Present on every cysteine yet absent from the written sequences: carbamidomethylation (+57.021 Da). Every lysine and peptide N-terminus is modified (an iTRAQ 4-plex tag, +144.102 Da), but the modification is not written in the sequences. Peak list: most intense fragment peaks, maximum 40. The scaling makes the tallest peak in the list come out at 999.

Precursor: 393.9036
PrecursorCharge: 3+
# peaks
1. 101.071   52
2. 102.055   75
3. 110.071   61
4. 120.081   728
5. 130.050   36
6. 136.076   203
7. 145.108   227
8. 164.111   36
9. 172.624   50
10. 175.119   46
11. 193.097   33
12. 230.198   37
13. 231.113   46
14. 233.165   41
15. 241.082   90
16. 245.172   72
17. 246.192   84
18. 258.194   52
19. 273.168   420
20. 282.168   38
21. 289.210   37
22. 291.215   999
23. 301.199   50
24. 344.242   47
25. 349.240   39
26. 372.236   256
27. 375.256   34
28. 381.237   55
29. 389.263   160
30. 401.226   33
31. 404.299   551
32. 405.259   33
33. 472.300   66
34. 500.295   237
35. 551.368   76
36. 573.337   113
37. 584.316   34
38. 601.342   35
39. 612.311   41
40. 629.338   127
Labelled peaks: 101.071 = immonium Q | 102.055 = immonium E | 120.081 = immonium F | 145.108 = cleaved tag | 245.172 = a(1) | 273.168 = b(1) | 291.215 = y(1) | 344.242 = a(2) | 372.236 = b(2) | 404.299 = y(2) | 472.300 = a(3) | 500.295 = b(3) | 551.368 = y(3) | 601.342 = a(4) | 612.311 = b(4)-NH3 | 629.338 = b(4)
Leading candidate: QVQEFLK 99%
PTMs: only the fixed ones
Chemical formula: C49[13C]6H90N12[15N]2O14
Cleavages seen: 6 of 6
From protein: Protein disulfide-isomerase A4 (Pdia4, P08003)
Residues: 288-294
Species: Mus musculus
Measured neutral mass: 1178.689 Da

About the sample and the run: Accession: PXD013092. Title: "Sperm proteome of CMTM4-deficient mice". The sample comes from Mus musculus. Sample details: material: sperm; itraq mix: Cmtm4 knockout and wild type. enzyme=trypsin. Data acquired on Q Exactive.